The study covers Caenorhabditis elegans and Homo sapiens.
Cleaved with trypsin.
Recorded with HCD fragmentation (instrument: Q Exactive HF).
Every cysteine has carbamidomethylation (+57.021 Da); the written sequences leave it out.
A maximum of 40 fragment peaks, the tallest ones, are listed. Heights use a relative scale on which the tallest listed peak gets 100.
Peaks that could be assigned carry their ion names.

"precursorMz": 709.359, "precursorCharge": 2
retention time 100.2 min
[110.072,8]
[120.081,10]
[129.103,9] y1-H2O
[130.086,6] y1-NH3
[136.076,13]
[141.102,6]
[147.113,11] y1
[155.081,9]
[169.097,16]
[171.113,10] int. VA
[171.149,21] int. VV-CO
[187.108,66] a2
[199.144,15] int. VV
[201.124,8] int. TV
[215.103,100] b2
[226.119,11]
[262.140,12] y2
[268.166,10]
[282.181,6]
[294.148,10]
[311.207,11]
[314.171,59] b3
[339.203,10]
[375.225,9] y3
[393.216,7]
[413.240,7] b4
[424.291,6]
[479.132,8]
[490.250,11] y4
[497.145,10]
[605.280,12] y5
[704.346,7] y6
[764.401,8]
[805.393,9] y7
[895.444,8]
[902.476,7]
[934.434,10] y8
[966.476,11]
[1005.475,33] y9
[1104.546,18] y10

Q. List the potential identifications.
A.
1) DVVVAETVDDIDK, probability 99%